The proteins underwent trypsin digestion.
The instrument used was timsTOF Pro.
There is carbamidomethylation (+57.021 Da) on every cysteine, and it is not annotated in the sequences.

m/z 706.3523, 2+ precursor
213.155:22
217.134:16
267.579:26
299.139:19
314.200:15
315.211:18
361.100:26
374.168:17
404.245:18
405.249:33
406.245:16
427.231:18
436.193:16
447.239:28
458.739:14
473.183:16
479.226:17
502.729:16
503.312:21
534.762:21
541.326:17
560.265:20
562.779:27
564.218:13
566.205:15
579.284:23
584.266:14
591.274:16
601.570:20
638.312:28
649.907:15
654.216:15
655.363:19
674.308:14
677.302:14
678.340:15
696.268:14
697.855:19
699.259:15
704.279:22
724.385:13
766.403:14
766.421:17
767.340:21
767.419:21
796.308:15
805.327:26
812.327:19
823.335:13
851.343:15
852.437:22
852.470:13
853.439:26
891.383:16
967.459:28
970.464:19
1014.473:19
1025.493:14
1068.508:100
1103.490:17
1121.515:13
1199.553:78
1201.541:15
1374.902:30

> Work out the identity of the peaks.
404.245  y4
503.312  y5 +V
852.437  y8 +SDF
967.459  y9 +D
1068.508  y10 +T
534.762  y10++
1199.553  y11 +M
213.155  b2 +VL
560.265  b5 +MTD
591.274  y11-H2O++
427.231  b4-H2O
891.383  b8-H2O

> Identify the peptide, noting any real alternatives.
VLMTDSDFVSAVK (99%)

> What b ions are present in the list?
b2 and b5.

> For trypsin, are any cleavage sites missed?
Missed sites: 0.

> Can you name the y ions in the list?
y4, y5, y8, y9, y10 and y11.

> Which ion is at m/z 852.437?
Ion y8 is the peak at m/z 852.437: the last 8 residues (SDFVSAVK), charge 1+.